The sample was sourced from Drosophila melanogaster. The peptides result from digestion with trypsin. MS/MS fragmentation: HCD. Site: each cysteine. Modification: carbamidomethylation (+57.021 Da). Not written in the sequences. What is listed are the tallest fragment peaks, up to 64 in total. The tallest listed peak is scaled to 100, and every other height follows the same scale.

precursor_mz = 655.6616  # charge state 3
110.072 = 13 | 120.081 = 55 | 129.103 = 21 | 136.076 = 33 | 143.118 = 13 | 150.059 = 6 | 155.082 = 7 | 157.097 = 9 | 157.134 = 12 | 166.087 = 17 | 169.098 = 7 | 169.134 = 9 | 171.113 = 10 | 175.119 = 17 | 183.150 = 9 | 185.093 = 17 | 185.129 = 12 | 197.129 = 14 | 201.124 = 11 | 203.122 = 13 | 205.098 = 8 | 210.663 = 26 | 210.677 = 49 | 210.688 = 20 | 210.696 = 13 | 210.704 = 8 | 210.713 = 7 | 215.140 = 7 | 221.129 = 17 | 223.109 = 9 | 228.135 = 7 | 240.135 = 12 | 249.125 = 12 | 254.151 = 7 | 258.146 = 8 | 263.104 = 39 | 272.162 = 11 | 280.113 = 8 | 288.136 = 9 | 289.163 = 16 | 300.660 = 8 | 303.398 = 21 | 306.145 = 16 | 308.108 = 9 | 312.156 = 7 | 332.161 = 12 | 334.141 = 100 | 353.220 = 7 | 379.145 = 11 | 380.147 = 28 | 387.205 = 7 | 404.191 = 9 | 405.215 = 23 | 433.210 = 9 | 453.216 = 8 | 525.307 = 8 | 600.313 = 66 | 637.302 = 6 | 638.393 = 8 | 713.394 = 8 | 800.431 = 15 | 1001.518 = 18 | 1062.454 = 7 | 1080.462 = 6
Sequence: LASDEASFSTGVSLPVDGGR (probable, 90%)
Formula: C83H133N23O32 | Theoretical neutral mass: 1963.9487 Da | Intensity explained: 29% | Backbone bonds with an ion: 8 of 19 | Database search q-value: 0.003 | Neutral mass: 1963.963 Da | Termini: one end was not made by the enzyme
Peaks accounted for:
110.072 = 13 = ? | 120.081 = 55 = immonium F | 129.103 = 21 = ? | 136.076 = 33 = ? | 143.118 = 13 = ? | 150.059 = 6 = ? | 155.082 = 7 = ? | 157.097 = 9 = ? | 157.134 = 12 = a2 | 166.087 = 17 = ? | 169.098 = 7 = ? | 169.134 = 9 = ? | 171.113 = 10 = ? | 175.119 = 17 = y1 | 183.150 = 9 = ? | 185.093 = 17 = ? | 185.129 = 12 = b2 | 197.129 = 14 = ? | 201.124 = 11 = ? | 203.122 = 13 = ? | 205.098 = 8 = ? | 210.663 = 26 = ? | 210.677 = 49 = ? | 210.688 = 20 = ? | 210.696 = 13 = ? | 210.704 = 8 = ? | 210.713 = 7 = ? | 215.140 = 7 = ? | 221.129 = 17 = ? | 223.109 = 9 = ? | 228.135 = 7 = ? | 240.135 = 12 = internal-TGV-H2O | 249.125 = 12 = ? | 254.151 = 7 = b3-H2O | 258.146 = 8 = internal-TGV | 263.104 = 39 = ? | 272.162 = 11 = b3 | 280.113 = 8 = ? | 288.136 = 9 = internal-ASF-H2O | 289.163 = 16 = y3 | 300.660 = 8 = y6 2+ | 303.398 = 21 = ? | 306.145 = 16 = internal-ASF | 308.108 = 9 = ? | 312.156 = 7 = internal-PVD | 332.161 = 12 = ? | 334.141 = 100 = ? | 353.220 = 7 = ? | 379.145 = 11 = ? | 380.147 = 28 = ? | 387.205 = 7 = ? | 404.191 = 9 = y4 | 405.215 = 23 = ? | 433.210 = 9 = ? | 453.216 = 8 = ? | 525.307 = 8 = ? | 600.313 = 66 = y6 | 637.302 = 6 = ? | 638.393 = 8 = ? | 713.394 = 8 = y7 | 800.431 = 15 = y8 | 1001.518 = 18 = ? | 1062.454 = 7 = ? | 1080.462 = 6 = ?